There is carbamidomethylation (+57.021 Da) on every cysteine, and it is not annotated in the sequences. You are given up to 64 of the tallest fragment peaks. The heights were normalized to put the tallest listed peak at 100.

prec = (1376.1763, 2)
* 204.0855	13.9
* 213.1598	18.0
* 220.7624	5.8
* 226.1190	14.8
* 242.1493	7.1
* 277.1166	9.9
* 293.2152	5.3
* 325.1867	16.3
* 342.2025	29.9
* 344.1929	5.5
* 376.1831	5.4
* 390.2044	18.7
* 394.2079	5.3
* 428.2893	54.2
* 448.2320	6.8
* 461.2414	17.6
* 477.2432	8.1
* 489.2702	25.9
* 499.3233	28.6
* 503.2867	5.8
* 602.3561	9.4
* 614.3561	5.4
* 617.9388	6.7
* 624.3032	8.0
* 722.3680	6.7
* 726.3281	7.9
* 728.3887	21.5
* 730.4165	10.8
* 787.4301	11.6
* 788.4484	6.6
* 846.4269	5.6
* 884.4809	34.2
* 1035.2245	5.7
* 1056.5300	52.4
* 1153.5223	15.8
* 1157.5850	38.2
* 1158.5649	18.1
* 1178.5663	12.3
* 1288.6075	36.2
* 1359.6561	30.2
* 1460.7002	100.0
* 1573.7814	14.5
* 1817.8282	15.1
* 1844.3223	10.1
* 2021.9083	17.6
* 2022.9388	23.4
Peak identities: y4+ at 428.2893, y5+ at 499.3233, y6+ at 614.3561, y7+ at 728.3887, y9+ at 884.4809, y11+ at 1056.5300, y12+ at 1157.5850, y13+ at 1288.6075, y14+ at 1359.6561, y15+ at 1460.7002, y16+ at 1573.7814, y18+ at 1817.8282, y20+ at 2021.9083, b2+ at 213.1598, b3+ at 342.2025, b4+ at 489.2702, b5+ at 602.3561, b6+ at 730.4165, b7+ at 787.4301, b10+ at 1178.5663, internal LQ at 242.1493, internal EF at 277.1166, internal VEF at 376.1831, internal EFL at 390.2044
Top hit: IVEFLQGFDEITAMTGDGVNDAPALK (0.99)
Chemical formula: C122H191N29O41S; Cleavages seen: 18 of 25; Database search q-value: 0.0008; Neutral mass: 2750.338 Da; Order taken from the database: I1-V2, D9-E10, G16-D17, G18-V19, P23-K26

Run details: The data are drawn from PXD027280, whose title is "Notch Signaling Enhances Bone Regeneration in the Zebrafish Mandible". The sample was obtained from Danio rerio. Recorded for this sample: material: regenerating mandible tissue. Proteins were proteolysed with trypsin. Instrument | Q Exactive HF. Fragments with a clear isotope pattern were recalculated as singly charged ions.